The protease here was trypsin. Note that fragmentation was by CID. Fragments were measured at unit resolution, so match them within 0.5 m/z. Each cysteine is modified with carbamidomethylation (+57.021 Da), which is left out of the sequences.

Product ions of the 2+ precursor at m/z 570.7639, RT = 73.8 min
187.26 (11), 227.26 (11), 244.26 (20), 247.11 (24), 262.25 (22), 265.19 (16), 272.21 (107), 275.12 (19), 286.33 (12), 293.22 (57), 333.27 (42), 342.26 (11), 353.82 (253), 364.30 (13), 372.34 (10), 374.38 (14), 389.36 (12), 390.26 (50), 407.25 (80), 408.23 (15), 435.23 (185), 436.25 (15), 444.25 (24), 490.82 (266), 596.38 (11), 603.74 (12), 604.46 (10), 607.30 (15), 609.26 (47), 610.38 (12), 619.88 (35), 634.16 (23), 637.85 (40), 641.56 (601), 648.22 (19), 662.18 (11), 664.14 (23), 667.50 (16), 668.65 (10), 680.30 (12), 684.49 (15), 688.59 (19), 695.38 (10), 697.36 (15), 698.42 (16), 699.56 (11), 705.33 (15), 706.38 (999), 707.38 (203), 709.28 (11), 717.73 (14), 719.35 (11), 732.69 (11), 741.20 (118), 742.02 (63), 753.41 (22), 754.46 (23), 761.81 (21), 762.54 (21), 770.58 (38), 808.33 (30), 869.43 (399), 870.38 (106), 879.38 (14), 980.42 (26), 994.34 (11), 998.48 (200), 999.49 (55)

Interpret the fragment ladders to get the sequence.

The precursor ion (m/z 570.7639, charge 2+) has a neutral mass of 1139.513 Da.

For the y series, read from the C-terminus and start from water plus a proton (19.018):
y2 262.25: +243.23 = a gap (could be D + K/Q, or E + N, or G + W, or R + S, in either order)
y3 333.27: +71.02 = A
y5 609.26: +275.99 = a gap (could be E + F, or E + M(+15.99), or L/I + Y, in either order)
y6 706.38: +97.12 = P
y7 869.43: +163.05 = Y
y8 998.48: +129.05 = E
The last y ion falls 142.04 short of MH+, which corresponds to tentatively A + A

b series, N-terminal residue first, counted from a proton (1.007):
b(n) 272.21: +271.20 = a gap (could be D + R, in either order)
b(n) 435.23: +163.02 = Y
b(n) 808.33: +373.10 = an unassigned stretch
What remains between the final b ion and the whole peptide (MH+, less water)? 314.18 = a gap (could be K/Q + W, in either order)

Together the steps give <142.04>EYP<275.99>A<243.23>, with each open stretch written as its mass.

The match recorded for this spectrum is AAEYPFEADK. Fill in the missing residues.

- AA: calculated 142.074, observed 142.04
- FE: calculated 276.111, observed 275.99
- DK: calculated 243.122, observed 243.23
The peptide's calculated mass is 1139.514 Da.

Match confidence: very strong
Interpreted peaks: 262.25 = y2, 272.21 = b3, 333.27 = y3, 353.82 = y6^2+, 407.25 = a4, 435.23 = b4, 436.25 = b4 M+1, 444.25 = y4-18, 490.82 = y8-18^2+, 609.26 = y5, 610.38 = y5 M+1, 706.38 = y6, 707.38 = y6 M+1, 808.33 = b7, 869.43 = y7, 870.38 = y7 M+1, 980.42 = y8-18, 998.48 = y8, 999.49 = y8 M+1